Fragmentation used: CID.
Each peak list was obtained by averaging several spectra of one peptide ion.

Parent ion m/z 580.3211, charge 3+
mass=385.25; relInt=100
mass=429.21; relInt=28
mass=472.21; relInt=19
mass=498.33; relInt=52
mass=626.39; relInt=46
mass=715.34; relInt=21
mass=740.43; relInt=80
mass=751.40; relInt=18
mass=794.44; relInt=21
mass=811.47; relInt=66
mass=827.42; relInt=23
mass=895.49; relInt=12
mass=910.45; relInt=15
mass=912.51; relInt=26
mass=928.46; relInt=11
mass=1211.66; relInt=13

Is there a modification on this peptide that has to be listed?
No, none to report.

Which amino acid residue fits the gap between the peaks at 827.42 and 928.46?
The peaks are 101.04 apart, matching threonine (T) with residue mass 101.05.

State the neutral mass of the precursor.
First m/z − 1.00728, then × 3: 1737.941 Da.

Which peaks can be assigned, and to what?
385.25 [y3] | 498.33 [y4] | 626.39 [y5] | 740.43 [y6] | 811.47 [y7] | 912.51 [y8] | 1211.66 [y11] | 429.21 [b3] | 827.42 [b7] | 928.46 [b8] | 794.44 [y7-17] | 895.49 [y8-17] | 910.45 [b8-18] | 472.21 [WVAD internal]

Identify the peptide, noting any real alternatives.
LEWVADLTANQIPLR, probability 99%